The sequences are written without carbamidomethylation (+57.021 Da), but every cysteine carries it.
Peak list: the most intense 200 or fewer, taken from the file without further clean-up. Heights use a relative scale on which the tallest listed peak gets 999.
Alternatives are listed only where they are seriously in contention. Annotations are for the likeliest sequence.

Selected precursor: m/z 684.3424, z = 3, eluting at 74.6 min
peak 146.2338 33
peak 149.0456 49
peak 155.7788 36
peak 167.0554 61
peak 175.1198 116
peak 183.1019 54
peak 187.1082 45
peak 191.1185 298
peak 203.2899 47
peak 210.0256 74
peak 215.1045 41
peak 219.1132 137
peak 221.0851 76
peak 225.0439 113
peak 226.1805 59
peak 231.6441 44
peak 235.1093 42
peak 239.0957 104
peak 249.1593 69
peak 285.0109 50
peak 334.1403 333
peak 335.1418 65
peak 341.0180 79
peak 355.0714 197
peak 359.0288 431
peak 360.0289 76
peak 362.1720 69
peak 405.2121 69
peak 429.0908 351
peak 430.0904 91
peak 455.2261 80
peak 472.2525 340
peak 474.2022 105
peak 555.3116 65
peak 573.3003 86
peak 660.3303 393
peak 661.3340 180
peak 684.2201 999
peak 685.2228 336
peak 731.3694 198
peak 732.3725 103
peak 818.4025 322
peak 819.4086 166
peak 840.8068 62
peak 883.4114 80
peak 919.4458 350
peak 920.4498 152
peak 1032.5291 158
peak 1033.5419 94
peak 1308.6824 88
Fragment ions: 175.1198 (y1), 472.2525 (y4), 573.3003 (y5), 660.3303 (y6), 731.3694 (y7), 818.4025 (y8), 919.4458 (y9), 1032.5291 (y10), 1308.6824 (y12), 219.1132 (b2), 334.1403 (b3), 455.2261 (y4-17), 191.1185 (a2), 187.1082 (int DV-28), 215.1045 (int DV), 362.1720 (int FDV), 474.2022 (int FYY), 335.1418 (b3+i), 661.3340 (y6+i), 732.3725 (y7+i), 819.4086 (y8+i), 920.4498 (y9+i)
Rank 1: AFDVFYYLLTSASTPAER
How sure: 0.99
PTMs: none
Formula: C96H139N21O29
Monoisotopic mass: 2050.0048 Da
Mass error: +0.3 ppm
Bond coverage: 11 of 17
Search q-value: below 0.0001
Precursor neutral mass: 2050.005 Da
Residues the ladder does not order: A1-F2, V4-Y6, Y7-L8, P15-E17

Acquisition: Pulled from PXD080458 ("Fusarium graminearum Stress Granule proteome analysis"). Taxonomy: Fusarium graminearum. Sample conditions: extract: stress granule-enriched fraction. The digesting enzyme was trypsin. Note that the instrument was Q Exactive.